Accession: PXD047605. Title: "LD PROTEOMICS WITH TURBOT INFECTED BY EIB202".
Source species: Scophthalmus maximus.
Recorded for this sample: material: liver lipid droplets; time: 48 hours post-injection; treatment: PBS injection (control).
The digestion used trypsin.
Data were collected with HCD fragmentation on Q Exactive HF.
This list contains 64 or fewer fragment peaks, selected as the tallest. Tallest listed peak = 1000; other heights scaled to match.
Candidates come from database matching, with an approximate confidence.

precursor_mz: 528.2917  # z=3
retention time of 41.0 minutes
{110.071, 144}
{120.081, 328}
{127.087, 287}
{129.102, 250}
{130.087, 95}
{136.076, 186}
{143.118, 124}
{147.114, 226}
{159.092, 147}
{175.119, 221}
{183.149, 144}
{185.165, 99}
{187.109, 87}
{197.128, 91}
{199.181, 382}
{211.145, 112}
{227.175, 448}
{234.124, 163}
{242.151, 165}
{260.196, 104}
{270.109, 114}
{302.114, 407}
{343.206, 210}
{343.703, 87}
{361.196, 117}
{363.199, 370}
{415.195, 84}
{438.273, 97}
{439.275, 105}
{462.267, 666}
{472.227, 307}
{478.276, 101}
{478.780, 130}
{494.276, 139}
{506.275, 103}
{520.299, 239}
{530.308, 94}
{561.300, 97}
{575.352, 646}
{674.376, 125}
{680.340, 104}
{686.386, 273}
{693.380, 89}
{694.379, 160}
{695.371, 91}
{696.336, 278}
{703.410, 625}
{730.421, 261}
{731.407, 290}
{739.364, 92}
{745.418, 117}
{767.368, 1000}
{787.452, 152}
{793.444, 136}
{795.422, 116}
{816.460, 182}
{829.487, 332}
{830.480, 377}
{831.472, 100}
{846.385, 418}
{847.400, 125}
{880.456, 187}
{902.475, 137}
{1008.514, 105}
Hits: {"SIHGVSDAIQLVSTR": "near certain"}
PTMs: none | Formula: C67H115N21O23 | Calculated monoisotopic mass: 1581.8475 Da | Matched intensity: 36% | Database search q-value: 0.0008 | Specificity: one end was not made by the enzyme | Stretches of unproven order: S1-V5, S6-D7, S13-T14
Assigned peaks:
* 110.071 = Imm-H
* 175.119 = y1+
* 343.206 = y6-H2O++
* 363.199 = y3+
* 462.267 = y4+
* 494.276 = b5+
* 561.300 = b11++
* 575.352 = y5+
* 686.386 = y6-NH3+
* 696.336 = b7+
* 703.410 = y6+
* 767.368 = b8+
* 880.456 = b9+
* 1008.514 = b10+